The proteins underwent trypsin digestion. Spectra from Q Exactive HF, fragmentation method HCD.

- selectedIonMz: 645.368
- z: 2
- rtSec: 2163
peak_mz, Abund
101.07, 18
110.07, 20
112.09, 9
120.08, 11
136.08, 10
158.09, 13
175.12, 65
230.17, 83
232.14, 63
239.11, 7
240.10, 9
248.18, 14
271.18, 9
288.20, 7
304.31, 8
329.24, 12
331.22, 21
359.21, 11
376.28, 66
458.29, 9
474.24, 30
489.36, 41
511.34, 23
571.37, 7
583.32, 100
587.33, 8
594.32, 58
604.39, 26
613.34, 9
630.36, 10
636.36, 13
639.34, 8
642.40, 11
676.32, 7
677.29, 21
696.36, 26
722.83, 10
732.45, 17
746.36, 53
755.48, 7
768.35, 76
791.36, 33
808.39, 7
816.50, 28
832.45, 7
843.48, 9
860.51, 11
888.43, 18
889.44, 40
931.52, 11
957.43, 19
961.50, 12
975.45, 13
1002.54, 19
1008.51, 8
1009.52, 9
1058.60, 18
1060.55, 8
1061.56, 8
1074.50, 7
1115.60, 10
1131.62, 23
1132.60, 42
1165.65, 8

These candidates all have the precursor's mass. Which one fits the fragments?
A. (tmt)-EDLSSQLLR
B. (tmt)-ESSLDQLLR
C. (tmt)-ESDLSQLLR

Answer: A, (tmt)-EDLSSQLLR.

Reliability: 99%
Peak assignments:
175.12: y1
288.20: y2
816.50: y7
931.52: y8
359.21: b1
474.24: b2
587.33: b3
889.44: b6
1002.54: b7
1115.60: b8
158.09: y1-NH3
271.18: y2-NH3
331.22: a1
636.36: precursor-H2O++
101.07: immonium Q
112.09: immonium R-NH3
230.17: intact tag